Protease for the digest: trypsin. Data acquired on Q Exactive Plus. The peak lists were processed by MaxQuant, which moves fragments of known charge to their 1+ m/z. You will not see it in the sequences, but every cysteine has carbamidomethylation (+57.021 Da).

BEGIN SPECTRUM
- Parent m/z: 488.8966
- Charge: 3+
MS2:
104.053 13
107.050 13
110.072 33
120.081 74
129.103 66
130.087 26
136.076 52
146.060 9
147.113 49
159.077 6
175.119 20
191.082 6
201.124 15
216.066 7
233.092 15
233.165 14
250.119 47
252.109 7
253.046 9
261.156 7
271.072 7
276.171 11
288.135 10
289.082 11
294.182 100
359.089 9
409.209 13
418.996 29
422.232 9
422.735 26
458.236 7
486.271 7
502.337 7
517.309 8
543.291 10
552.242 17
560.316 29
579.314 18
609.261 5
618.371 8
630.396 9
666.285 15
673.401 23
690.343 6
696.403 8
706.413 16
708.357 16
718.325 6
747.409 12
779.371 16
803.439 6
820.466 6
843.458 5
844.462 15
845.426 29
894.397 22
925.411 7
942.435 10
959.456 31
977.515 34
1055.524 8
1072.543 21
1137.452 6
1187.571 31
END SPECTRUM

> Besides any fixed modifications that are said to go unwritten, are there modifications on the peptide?
No modification to report.

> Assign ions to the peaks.
147.113 (y1 +K), 294.182 (y2 +F), 409.209 (y3 +D), 579.314 (y5 +GI), 708.357 (y6 +E), 959.456 (y8 +NH), 1072.543 (y9 +L), 1187.571 (y10 +D), 129.103 (y1-H2O), 130.087 (y1-NH3), 276.171 (y2-H2O), 690.343 (y6-H2O), 942.435 (y8-NH3), 1055.524 (y9-NH3), 250.119 (a2), 252.109 (int NH), 110.072 (imm H), 120.081 (imm F), 136.076 (imm Y)

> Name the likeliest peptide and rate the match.
1) NYDLNHEGIDFK: 0.99

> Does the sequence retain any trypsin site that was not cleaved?
Missed cleavages: none.